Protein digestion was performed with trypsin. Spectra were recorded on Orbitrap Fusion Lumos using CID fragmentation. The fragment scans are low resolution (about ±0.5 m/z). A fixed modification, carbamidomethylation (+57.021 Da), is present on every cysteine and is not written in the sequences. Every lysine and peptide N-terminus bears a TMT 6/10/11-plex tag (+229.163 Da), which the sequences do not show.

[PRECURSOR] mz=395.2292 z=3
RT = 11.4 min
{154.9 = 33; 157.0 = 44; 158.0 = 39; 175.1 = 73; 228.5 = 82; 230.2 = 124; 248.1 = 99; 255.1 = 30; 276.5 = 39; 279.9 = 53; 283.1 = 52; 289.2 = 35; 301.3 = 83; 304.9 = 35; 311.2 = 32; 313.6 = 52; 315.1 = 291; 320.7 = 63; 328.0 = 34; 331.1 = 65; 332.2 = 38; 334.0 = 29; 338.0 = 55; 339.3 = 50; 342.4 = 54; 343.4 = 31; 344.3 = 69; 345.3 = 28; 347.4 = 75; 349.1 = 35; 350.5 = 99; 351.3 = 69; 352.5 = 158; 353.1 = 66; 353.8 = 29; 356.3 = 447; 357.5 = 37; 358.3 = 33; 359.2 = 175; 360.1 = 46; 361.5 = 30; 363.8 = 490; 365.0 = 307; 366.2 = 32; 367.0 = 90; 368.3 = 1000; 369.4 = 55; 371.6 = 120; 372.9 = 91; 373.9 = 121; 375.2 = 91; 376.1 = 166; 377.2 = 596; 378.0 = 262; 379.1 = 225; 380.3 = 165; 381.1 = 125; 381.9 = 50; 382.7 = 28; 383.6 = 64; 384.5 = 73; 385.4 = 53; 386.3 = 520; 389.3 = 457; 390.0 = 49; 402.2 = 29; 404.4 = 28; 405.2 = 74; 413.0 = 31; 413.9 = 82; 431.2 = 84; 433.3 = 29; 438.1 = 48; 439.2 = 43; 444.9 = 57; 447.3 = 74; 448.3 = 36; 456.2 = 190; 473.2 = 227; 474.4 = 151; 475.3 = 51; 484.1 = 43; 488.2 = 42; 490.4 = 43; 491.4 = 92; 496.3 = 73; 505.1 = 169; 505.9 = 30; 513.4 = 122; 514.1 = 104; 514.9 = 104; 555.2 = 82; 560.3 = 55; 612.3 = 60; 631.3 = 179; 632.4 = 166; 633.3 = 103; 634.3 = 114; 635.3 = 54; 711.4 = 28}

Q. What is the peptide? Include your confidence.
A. QDRVPPSR
Probability correct: 0.98
Next best: none found

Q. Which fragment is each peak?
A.
* 175.1 = y1+
* 359.2 = y3+
* 456.2 = y4+
* 228.5 = y4++
* 555.2 = y5+
* 356.3 = y6++
* 473.2 = b2+
* 315.1 = b3++
* 389.3 = precursor-H2O+++
* 360.1 = y3+ 13C

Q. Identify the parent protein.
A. Fibronectin (Fn1, P11276), residues 1493 to 1500.

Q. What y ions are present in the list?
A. y1, y3, y4, y5 and y6.